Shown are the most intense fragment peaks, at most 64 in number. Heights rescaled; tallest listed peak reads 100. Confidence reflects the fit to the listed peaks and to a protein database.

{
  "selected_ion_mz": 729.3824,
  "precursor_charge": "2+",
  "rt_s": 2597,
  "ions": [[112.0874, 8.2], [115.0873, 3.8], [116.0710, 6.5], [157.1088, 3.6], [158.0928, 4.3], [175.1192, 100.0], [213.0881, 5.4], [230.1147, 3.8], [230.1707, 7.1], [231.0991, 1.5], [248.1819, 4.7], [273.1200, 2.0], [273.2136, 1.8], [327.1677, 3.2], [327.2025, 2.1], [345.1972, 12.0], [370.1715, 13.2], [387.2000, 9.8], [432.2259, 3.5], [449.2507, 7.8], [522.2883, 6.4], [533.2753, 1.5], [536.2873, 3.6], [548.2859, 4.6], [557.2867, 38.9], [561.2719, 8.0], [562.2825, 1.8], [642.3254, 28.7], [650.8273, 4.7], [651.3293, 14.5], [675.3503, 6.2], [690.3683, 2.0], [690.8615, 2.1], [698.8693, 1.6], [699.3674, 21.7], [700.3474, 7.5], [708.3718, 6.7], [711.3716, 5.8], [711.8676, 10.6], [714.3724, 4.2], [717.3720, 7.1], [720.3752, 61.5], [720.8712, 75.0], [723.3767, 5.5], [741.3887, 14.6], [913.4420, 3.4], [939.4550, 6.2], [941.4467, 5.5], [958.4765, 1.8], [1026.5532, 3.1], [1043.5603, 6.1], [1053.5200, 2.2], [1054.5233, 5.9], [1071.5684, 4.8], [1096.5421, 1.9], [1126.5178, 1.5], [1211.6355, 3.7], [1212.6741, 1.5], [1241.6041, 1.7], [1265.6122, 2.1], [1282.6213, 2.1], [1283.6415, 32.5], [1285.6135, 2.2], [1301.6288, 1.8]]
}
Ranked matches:
1. (+229.16)-DSERPSGIPDR	very strong, 99%
Error: +2.0 ppm
Matched intensity: 78%
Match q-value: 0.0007
Observed mass: 1456.750 Da
Annotated peaks:
112.0874 → immonium R-NH3
157.1088 → y1-H2O
158.0928 → y1-NH3
175.1192 → y1
213.0881 → int PD
230.1707 → cleaved tag
273.1200 → y2-NH3
345.1972 → b1
370.1715 → y3-NH3
387.2000 → y3
432.2259 → b2
449.2507 → y8 2+
533.2753 → a3
536.2873 → b8 2+
548.2859 → y10-H2O 2+
557.2867 → y10 2+
561.2719 → b3
642.3254 → b10 2+
699.3674 → b4-H2O
700.3474 → b4-NH3
717.3720 → b4
720.3752 → precursor-H2O 2+
720.8712 → precursor-NH3 2+
723.3767 → y7-H2O
741.3887 → y7
941.4467 → b7-NH3
958.4765 → b7
1071.5684 → b8
1096.5421 → y10-NH3
1283.6415 → b10

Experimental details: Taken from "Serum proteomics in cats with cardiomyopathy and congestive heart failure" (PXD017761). The sample is from Felis catus. The study looks for serum protein biomarkers of feline primary cardiomyopathy with congestive heart failure. Serum from cats with cardiomyopathy and congestive heart failure, cats with asymptomatic cardiomyopathy and healthy cats was compared by TMT-based quantitative proteomics. Each run is a TMT sixplex pool of five samples plus a pooled internal standard. Recorded for this sample: material: serum. Digested with trypsin. The mass spectrometer used for acquisition was Q Exactive.